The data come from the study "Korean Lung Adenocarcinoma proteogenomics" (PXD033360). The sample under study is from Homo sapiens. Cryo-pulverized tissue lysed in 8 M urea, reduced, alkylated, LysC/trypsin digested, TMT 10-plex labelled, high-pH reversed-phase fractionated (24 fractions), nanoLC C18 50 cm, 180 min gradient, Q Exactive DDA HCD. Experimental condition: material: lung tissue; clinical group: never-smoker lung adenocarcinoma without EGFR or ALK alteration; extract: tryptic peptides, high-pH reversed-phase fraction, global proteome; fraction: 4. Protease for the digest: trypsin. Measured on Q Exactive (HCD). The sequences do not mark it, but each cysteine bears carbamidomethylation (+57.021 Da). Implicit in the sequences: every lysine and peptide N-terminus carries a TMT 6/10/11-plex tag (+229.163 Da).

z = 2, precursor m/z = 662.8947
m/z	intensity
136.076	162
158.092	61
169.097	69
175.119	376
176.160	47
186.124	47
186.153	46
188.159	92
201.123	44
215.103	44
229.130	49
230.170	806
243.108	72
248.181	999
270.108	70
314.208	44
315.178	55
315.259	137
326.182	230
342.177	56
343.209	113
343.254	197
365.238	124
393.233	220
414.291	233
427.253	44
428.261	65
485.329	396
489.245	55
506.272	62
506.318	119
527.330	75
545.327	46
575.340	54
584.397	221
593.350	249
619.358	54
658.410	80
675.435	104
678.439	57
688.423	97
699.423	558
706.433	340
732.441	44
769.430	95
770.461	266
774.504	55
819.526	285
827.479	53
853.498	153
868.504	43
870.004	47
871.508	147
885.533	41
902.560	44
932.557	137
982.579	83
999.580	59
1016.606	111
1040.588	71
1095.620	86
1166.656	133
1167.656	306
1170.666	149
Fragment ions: 175.119 [y1] | 343.209 [y3] | 506.272 [y4] | 619.358 [y5] | 732.441 [y6] | 932.557 [y8] | 393.233 [b1] | 506.318 [b2] | 593.350 [b3] | 706.433 [b4] | 819.526 [b5] | 982.579 [b6] | 158.092 [y1-NH3] | 229.130 [y2-NH3] | 326.182 [y3-NH3] | 489.245 [y4-NH3] | 575.340 [b3-H2O] | 688.423 [b4-H2O] | 365.238 [a1] | 678.439 [a4] | 314.208 [int(LSL)] | 136.076 [Imm-Y] | 230.170 [cleaved tag]
Sequences that fit:
* YLSLLYPAR (confidence 0.99)
Theoretical neutral mass: 1323.7754 Da
Precursor mass error: -0.4 ppm
Intensity explained: 40%
Cleavages seen: 7 of 8
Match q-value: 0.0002
Neutral mass: 1323.775 Da
Stretches of unproven order: P7-A8